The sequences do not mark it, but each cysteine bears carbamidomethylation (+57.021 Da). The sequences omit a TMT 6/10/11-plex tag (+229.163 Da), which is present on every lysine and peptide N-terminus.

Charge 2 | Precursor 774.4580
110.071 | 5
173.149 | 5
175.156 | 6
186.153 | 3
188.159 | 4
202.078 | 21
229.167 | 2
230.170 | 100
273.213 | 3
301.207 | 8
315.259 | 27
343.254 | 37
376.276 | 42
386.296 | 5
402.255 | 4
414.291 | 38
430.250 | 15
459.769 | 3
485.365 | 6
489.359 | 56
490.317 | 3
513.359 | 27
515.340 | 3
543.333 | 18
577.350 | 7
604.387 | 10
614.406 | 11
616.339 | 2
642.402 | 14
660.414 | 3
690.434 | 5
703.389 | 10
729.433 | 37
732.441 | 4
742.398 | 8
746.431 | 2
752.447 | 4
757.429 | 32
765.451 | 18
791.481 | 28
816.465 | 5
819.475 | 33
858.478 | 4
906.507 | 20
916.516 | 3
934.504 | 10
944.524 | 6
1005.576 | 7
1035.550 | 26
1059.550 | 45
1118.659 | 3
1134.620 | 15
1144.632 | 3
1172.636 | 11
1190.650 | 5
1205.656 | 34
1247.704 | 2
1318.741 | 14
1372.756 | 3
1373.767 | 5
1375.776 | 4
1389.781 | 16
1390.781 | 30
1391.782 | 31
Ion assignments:
376.276 y1 +K
489.359 y2 +I
604.387 y3 +D
732.441 y4 +Q
819.475 y5 +S
934.504 y6 +D
1035.550 y7 +T
1134.620 y8 +V
1205.656 y9 +A
343.254 b1 +I
414.291 b2 +A
513.359 b3 +V
614.406 b4 +T
729.433 b5 +D
816.465 b6 +S
944.524 b7 +Q
1059.550 b8 +D
1172.636 b9 +I
315.259 a1
386.296 a2
485.365 a3
1144.632 a9
765.451 prec-H2O^2+
230.170 cleaved tag
Putative peptide: IAVTDSQDIK (confidence 0.99)
PTMs: only the fixed ones
Calculated mass: 1546.8972 Da
Precursor mass error: +2.7 ppm
Share of listed intensity explained: 62%
Cleavages seen: 9 of 9
Source protein: MgtC/SapB family protein (EU348_11785, A0A411DNF6)
Residues the ladder does not order: none

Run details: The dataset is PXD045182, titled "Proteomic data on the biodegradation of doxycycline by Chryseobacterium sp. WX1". Biological source: Chryseobacterium sp. P567. Recorded for this sample: strain: WX1; material: cells; time: 24 h; medium: doxycycline degradation medium. Protease used: trypsin. Instrument and fragmentation method: Orbitrap Exploris 480, HCD.